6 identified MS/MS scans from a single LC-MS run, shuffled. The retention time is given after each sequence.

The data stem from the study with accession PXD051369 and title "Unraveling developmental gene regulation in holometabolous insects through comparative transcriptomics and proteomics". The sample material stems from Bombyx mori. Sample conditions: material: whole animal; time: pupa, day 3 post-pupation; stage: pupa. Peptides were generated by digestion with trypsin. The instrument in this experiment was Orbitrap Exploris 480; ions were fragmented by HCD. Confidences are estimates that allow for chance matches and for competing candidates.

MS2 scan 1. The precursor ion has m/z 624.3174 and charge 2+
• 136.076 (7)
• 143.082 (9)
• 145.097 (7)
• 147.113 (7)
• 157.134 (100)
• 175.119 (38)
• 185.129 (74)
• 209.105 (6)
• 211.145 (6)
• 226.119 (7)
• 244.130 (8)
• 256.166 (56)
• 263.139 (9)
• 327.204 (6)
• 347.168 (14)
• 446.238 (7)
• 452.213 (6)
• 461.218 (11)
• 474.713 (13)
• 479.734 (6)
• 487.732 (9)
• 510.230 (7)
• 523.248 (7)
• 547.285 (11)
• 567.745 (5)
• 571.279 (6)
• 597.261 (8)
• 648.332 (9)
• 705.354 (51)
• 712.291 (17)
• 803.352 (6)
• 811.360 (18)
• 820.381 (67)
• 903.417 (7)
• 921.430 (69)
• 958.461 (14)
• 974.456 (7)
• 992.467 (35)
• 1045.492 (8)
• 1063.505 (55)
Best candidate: AIAATN(+0.98)GTTVGDR, 0.99
Marked peaks: 175.119 y1; 347.168 y3; 446.238 y4; 547.285 y5; 648.332 y6; 705.354 y7; 820.381 y8; 921.430 y9; 461.218 y9^2; 992.467 y10; 1063.505 y11; 185.129 b2; 256.166 b3; 327.204 b4; 803.352 y8-NH3; 903.417 y9-H2O; 452.213 y9-H2O^2; 974.456 y10-H2O; 487.732 y10-H2O^2; 1045.492 y11-H2O; 523.248 y11-H2O^2; 157.134 a2; 143.082 int. AA; 226.119 int. AAT-H2O; 244.130 int. AAT
tR = 38.1 min

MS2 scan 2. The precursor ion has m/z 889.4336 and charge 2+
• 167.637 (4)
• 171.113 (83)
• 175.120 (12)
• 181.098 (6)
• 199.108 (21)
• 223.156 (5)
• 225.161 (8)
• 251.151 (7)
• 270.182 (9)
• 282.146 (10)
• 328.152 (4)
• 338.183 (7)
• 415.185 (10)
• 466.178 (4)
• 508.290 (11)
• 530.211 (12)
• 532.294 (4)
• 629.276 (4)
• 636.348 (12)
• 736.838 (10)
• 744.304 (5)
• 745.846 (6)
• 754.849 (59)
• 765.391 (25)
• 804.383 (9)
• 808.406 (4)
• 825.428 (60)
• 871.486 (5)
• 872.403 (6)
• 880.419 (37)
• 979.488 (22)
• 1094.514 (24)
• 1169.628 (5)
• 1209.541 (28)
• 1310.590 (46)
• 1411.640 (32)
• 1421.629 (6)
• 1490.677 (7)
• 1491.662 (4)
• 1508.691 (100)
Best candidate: AVVPTTDDVDEQGLYR, 0.99
Marked peaks: 175.120 y1; 338.183 y2; 508.290 y4; 636.348 y5; 765.391 y6; 880.419 y7; 979.488 y8; 1094.514 y9; 1209.541 y10; 1310.590 y11; 1411.640 y12; 1508.691 y13; 754.849 y13^2; 804.383 y14^2; 171.113 b2; 270.182 b3; 1490.677 y13-H2O; 1491.662 y13-NH3; 745.846 y13-H2O^2; 181.098 int. PT-H2O; 199.108 int. PT; 415.185 int. PTTD; 530.211 int. PTTDD; 629.276 int. PTTDDV
tR = 71.5 min

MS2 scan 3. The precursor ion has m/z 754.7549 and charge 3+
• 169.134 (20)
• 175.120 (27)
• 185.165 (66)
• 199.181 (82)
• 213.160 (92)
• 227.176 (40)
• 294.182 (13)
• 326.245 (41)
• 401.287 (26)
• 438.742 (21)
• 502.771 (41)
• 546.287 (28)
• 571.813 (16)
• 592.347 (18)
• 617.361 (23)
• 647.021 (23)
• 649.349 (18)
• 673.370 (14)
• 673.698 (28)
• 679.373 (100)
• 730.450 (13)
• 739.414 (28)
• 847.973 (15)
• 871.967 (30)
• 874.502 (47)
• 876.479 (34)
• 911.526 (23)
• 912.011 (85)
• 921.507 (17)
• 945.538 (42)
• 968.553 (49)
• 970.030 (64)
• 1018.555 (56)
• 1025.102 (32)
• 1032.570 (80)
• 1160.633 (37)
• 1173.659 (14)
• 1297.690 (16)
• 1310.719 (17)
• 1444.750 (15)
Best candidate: LLPPVAQVFHQSAGSITDLLR, 0.90
Marked peaks: 175.120 y1; 401.287 y3; 617.361 y5; 730.450 y6; 874.502 y8; 945.538 y9; 1032.570 y10; 1160.633 y11; 1297.690 y12; 649.349 y12^2; 1444.750 y13; 871.967 y16^2; 921.507 y17^2; 970.030 y18^2; 647.021 y18^3; 1018.555 y19^2; 679.373 y19^3; 227.176 b2; 571.813 y11-H2O^2; 199.181 a2; 294.182 int. PPV; 592.347 int. PPVAQV
tR = 113.5 min

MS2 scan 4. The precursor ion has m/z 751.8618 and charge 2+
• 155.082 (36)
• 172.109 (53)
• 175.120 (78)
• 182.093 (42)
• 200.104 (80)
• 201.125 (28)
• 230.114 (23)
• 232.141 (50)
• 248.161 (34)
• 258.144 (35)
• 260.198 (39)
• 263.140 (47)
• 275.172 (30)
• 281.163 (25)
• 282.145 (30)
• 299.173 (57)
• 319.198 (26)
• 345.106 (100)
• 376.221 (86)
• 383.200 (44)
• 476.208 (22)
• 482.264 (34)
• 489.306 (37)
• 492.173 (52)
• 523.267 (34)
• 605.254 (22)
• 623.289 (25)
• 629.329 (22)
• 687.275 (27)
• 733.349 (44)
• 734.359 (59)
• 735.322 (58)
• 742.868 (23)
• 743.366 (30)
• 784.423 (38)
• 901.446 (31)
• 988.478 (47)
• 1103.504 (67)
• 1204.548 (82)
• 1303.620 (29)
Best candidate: QAVTN(+0.98)SGNTFYATK, 0.99
Marked peaks: 248.161 y2; 319.198 y3; 482.264 y4; 629.329 y5; 901.446 y8; 988.478 y9; 1103.504 y10; 1204.548 y11; 1303.620 y12; 200.104 b2; 299.173 b3; 182.093 b2-H2O; 281.163 b3-H2O; 282.145 b3-NH3; 172.109 a2
tR = 49.0 min

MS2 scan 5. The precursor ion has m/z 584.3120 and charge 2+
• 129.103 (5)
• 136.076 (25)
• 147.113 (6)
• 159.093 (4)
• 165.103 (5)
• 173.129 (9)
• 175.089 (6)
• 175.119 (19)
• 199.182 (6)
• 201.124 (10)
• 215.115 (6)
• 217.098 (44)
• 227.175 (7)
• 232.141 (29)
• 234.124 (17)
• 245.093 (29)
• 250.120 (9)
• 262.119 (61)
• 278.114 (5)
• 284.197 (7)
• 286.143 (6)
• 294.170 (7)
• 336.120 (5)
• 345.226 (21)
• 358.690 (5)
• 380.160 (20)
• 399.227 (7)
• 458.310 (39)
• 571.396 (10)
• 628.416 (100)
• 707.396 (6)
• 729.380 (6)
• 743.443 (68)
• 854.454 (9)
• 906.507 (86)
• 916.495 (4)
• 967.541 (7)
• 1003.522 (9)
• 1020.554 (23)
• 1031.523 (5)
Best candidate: FNYN(+0.98)GLLIGR, 0.99
Marked peaks: 175.119 y1; 232.141 y2; 345.226 y3; 458.310 y4; 571.396 y5; 628.416 y6; 743.443 y7; 906.507 y8; 1020.554 y9; 262.119 b2; 215.115 y2-NH3; 1003.522 y9-NH3; 245.093 b2-NH3; 234.124 a2; 199.182 int. LL-CO; 227.175 int. LL; 250.120 int. NY-CO; 278.114 int. NY; 284.197 int. GLL; 286.143 int. N(+0.98)GL; 336.120 int. YN(+0.98)G; 399.227 int. N(+0.98)GLL; 136.076 imm(Y)
tR = 93.8 min

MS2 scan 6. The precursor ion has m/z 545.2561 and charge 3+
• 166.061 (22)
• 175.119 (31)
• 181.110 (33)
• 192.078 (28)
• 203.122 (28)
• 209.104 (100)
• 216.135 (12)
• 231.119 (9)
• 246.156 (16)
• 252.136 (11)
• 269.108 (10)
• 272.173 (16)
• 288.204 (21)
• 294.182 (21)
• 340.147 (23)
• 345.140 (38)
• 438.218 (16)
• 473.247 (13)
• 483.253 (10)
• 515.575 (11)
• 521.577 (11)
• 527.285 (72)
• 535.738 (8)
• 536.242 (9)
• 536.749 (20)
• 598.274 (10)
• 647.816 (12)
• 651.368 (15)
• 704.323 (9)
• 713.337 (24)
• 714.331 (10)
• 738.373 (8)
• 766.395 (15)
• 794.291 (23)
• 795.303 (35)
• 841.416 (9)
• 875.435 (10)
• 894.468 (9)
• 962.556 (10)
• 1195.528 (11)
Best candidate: AHMVDDAQN(+0.98)NRPHK, 0.90; or AHMVDDAQNN(+0.98)RPHK, 0.10
The doubt is over which residue is modified.
Marked peaks, taking the likeliest candidate: 651.368 y5; 766.395 y6; 894.468 y7; 483.253 y8^2; 1195.528 y10; 598.274 y10^2; 647.816 y11^2; 713.337 y12^2; 521.577 y13^3; 209.104 b2; 340.147 b3; 704.323 y12-H2O^2; 536.242 b5-H2O; 181.110 a2
tR = 19.9 min